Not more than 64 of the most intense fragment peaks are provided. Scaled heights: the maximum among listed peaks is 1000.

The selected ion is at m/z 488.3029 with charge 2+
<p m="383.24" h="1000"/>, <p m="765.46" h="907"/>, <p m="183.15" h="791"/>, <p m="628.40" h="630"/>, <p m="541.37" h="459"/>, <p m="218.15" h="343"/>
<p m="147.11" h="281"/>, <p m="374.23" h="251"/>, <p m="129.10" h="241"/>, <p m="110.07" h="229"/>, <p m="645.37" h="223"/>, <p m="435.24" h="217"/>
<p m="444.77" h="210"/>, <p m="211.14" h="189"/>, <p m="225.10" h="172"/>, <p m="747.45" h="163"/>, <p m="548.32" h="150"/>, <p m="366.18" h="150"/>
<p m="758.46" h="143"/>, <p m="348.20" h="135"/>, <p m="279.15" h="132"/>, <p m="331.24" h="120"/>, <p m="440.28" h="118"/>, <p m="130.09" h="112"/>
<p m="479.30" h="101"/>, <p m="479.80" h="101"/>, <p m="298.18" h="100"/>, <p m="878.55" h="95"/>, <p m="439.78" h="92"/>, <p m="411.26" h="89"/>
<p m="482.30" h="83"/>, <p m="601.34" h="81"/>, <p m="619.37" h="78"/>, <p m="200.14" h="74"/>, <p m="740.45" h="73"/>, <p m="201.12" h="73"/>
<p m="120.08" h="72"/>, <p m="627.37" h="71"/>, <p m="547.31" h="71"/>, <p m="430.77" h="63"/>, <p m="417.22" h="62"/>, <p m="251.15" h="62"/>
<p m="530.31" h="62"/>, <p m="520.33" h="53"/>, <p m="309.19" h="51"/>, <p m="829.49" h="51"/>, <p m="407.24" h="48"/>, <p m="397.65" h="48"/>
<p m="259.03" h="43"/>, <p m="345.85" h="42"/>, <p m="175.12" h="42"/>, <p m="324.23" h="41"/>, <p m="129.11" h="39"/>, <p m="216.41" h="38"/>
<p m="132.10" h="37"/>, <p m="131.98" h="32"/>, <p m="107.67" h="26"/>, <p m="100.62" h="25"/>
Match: PIHSPIIAK
Reliability: 99%
Alternative assignments: none
Modified residues: none | Theoretical neutral mass: 974.5913 Da | Bond coverage: 7 of 8 | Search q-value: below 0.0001 | Protein match: Large ribosomal subunit protein bL19 (rplS, A0A0D8FVM7) | Taxon: Ferrimicrobium acidiphilum | Neutral mass: 974.591 Da | Cleavage: one end was not made by the enzyme | Order taken from the database: P5-I6
Fragment matches:
y7++: 383.24
y7+: 765.46
a2+: 183.15
y6+: 628.40
y5+: 541.37
y2+: 218.15
y1+: 147.11
y7-H2O++: 374.23
y1-H2O+: 129.10
imm(H): 110.07
b6+: 645.37
b4+: 435.24
b2+: 211.14
internal HS: 225.10
y7-H2O+: 747.45
b7+: 758.46
b3+: 348.20
y3+: 331.24
y1-NH3+: 130.09
precursor-H2O++: 479.30
precursor-NH3++: 479.80
internal SPI: 298.18
y8+: 878.55
y8++: 439.78
internal SPII: 411.26
y2-H2O+: 200.14
b7-H2O+: 740.45
y2-NH3+: 201.12
b6-H2O+: 627.37
y8-H2O++: 430.77
b4-H2O+: 417.22
internal IH: 251.15
b8+: 829.49
a4+: 407.24
internal PII: 324.23

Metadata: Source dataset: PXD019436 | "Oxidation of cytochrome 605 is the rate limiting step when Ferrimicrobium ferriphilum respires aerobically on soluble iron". Sample source (organism): Ferrimicrobium acidiphilum DSM 19497. Experimental condition: strain: DSM 19497; material: cells. Digestion protease: trypsin. Instrument used: Orbitrap Fusion. Fragmentation used: HCD.